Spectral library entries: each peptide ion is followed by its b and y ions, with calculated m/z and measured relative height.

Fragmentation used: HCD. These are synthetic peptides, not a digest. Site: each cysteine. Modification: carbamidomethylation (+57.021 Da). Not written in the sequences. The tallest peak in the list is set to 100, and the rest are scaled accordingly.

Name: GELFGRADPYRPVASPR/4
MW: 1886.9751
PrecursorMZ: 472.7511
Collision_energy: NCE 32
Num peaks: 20
175.1190 2 y1
187.0713 15 b2
300.1554 2 b3
313.6847 1 y6^2
348.1979 1 y9^3
359.2037 1 y3
391.7352 1 y7^2
430.2408 1 y4
462.2530 1 y12^3
473.2669 15 y8^2
481.2601 20 y13^3
510.6002 1 b14^3
521.7933 100 y9^2
529.3093 1 y5
530.2830 52 y14^3
567.9777 61 y15^3
579.3067 1 y10^2
614.8253 2 y11^2
626.3621 9 y6
660.3464 23 b6

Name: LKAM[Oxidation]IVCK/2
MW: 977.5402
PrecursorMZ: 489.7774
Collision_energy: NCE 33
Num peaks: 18
147.1128 24 y1
242.1863 27 b2
287.1751 1 b5^2
307.1435 73 y2
313.2234 9 b3
333.6693 1 y5^2
336.7093 1 b6^2
369.1879 1 y6^2
406.2119 30 y3
433.2354 88 y7^2
460.2588 7 b4
519.2960 17 y4
573.3429 6 b5
666.3314 15 y5
672.4113 8 b6
737.3685 100 y6
832.4420 2 b7
865.4634 10 y7

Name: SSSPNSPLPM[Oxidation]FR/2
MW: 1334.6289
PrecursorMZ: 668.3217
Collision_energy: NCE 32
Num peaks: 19
175.0713 4 b2
175.1190 6 y1
322.1874 4 y2
359.1561 1 b4
388.7098 6 y6^2
432.2258 5 y7^2
469.2228 1 y3
473.1991 2 b5
537.7737 46 y9^2
560.2311 3 b6
566.2755 59 y4
581.2897 9 y10^2
679.3596 9 y5
770.3679 2 b8
776.4124 100 y6
863.4444 45 y7
977.4873 21 y8
1074.5400 18 y9
1161.5721 2 y10

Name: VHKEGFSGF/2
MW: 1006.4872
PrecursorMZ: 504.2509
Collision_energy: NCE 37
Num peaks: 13
166.0863 100 y1
223.1077 35 y2
237.1346 40 b2
310.1397 8 y3
365.2296 3 b3
454.7167 25 y8^2
494.2722 3 b4
551.2936 4 b5
698.3621 4 b6
771.3672 25 y7
785.3940 2 b7
842.4155 3 b8
908.4261 6 y8

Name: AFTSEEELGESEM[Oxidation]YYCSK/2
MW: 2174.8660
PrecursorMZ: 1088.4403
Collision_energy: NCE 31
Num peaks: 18
147.1128 12 y1
219.1128 52 b2
234.1448 28 y2
320.1605 28 b3
394.1755 100 y3
536.2351 11 b5
557.2388 67 y4
665.2777 10 b6
720.3021 45 y5
794.3203 20 b7
867.3375 25 y6
907.4044 9 b8
996.3801 15 y7
1083.4121 51 y8
1212.4547 20 y9
1269.4762 93 y10
1382.5603 36 y11
1511.6029 17 y12

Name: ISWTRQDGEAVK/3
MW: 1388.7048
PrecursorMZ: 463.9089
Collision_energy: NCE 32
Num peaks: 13
147.1128 17 y1
159.1128 1 y3^2
201.1234 11 b2
246.1812 6 y2
317.2183 5 y3
444.2221 1 b7^2
451.7382 2 y8^2
502.2620 12 y9^2
503.2824 6 y5
595.3016 44 y10^2
618.3093 2 y6
638.8177 100 y11^2
746.3679 1 y7

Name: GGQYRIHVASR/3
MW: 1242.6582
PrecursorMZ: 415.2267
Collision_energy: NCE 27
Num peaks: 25
115.0502 15 b2
175.1190 10 y1
216.6319 5 y4^2
243.1088 7 b3
262.1510 8 y2
281.6403 5 b5^2
285.1613 21 y5^2
333.1881 77 y3
338.1823 1 b6^2
341.7034 3 y6^2
406.1721 1 b4
406.7117 66 b7^2
419.7539 24 y7^2
432.2565 91 y4
456.2459 10 b8^2
491.7645 2 b9^2
501.2856 100 y8^2
535.2805 1 b10^2
562.2732 13 b5
565.3149 33 y9^2
569.3154 12 y5
593.8256 4 y10^2
675.3573 11 b6
682.3995 2 y6
812.4162 10 b7

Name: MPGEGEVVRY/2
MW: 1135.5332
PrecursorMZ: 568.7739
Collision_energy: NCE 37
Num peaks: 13
182.0812 2 y1
229.1005 3 b2
286.1220 4 b3
338.1823 5 y2
415.1646 1 b4
437.2507 6 y3
503.2536 24 y9^2
536.3191 13 y4
665.3617 6 y5
722.3832 42 y6
851.4258 24 y7
908.4472 100 y8
1005.5000 35 y9

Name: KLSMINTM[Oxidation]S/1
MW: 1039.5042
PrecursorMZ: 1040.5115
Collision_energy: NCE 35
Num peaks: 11
242.1863 24 b2
253.0853 29 y2
329.2183 16 b3
354.1329 30 y3
460.2588 48 b4
468.1759 14 y4
573.3429 100 b5
581.2599 6 y5
687.3858 42 b6
788.4335 27 b7
935.4689 8 b8

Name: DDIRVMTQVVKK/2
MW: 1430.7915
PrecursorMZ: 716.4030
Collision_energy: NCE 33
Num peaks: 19
147.1128 19 y1
275.2078 36 y2
374.2762 11 y3
416.2051 2 b7^2
473.3446 2 y4
480.2344 6 b8^2
500.2463 2 b4
529.7686 2 b9^2
599.3148 3 b5
601.3761 100 y10^2
658.8896 10 y11^2
730.3552 4 b6
831.4029 4 b7
833.4913 2 y7
932.5598 2 y8
959.4615 29 b8
1058.5299 31 b9
1157.5983 41 b10
1285.6932 8 b11